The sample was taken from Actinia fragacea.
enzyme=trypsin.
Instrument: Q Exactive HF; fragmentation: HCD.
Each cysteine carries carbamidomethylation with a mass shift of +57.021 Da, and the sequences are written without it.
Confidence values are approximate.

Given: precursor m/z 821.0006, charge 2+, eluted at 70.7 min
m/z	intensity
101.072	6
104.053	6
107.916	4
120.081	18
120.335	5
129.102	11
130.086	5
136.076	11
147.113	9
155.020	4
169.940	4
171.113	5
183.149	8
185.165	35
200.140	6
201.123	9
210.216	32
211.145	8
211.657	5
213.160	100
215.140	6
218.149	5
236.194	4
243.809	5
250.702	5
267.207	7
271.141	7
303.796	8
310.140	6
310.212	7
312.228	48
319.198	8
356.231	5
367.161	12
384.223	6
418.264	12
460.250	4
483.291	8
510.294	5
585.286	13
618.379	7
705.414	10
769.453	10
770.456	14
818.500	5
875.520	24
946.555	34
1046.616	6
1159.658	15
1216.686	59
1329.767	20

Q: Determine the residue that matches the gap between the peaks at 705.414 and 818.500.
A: Subtraction gives 113.086, which matches the residue mass of leucine or isoleucine (L/I) (113.084).

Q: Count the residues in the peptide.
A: Length: 18 residues.

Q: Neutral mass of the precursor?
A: Neutral mass: 1639.987 Da; formula: (m/z − 1.00728) × 2.

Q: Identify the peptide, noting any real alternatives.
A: {"VLVIGGGVAGLSSIVTAK": "very high, 99%"}

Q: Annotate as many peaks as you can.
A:
y1-H2O: 129.102
y1-NH3: 130.086
y1: 147.113
internal IG: 171.113
a2: 185.165
y2-H2O: 200.140
y2-NH3: 201.123
b2: 213.160
y2: 218.149
internal GGGV: 271.141
b3: 312.228
y3: 319.198
y4: 418.264
y6: 618.379
y7: 705.414
y8: 818.500
y9: 875.520
y10: 946.555
y13: 1159.658
y14: 1216.686
y15: 1329.767

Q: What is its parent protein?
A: NAD(P) transhydrogenase, mitochondrial (LOC116305171, A0A6P8IV90, Actinia tenebrosa), residues 246 to 263.

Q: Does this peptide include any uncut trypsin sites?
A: Zero missed sites.

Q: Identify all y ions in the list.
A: y1, y2, y3, y4, y6, y7, y8, y9, y10, y13, y14 and y15.

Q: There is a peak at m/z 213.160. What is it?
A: m/z 213.160 is assigned as b2, that is, the first 2 residues (VL), charge 1+.